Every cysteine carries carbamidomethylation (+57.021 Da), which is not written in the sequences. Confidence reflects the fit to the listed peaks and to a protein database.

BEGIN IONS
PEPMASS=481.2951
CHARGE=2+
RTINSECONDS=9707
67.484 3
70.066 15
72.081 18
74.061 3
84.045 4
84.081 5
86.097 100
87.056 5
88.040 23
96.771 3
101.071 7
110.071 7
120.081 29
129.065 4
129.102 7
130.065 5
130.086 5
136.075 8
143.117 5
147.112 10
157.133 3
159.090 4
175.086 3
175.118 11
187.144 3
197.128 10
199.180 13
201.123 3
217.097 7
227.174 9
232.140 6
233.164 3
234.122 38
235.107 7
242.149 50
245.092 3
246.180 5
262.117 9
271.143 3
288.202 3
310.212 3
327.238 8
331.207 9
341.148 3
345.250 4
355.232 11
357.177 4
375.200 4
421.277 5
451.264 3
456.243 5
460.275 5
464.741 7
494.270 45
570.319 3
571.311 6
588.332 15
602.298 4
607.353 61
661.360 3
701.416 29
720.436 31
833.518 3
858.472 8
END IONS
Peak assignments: 175.12: y1, 232.14: y2, 331.21: y3, 494.27: y4, 607.35: y5, 720.44: y6, 833.52: y7, 129.07: b2, 242.15: b3, 355.23: b4, 101.07: a2, 327.24: a4, 199.18: int LL-CO, 227.17: int LL, 72.08: immonium V, 86.10: immonium L/I, 136.08: immonium Y
Shortlist: {"GALLLYVGR": "99%"}
Theoretical neutral mass: 960.5757 Da | Error: -0.0 ppm | Backbone bonds with an ion: 7 of 8 | Measured neutral mass: 960.576 Da | Order not fixed by the main ion series: G1-A2

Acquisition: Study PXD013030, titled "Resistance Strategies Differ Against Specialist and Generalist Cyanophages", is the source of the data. Recorded for this sample: organism: Synechococcus; treatment: cyanophage infection. Peptides were generated by digestion with trypsin. Acquired on Q Exactive with HCD.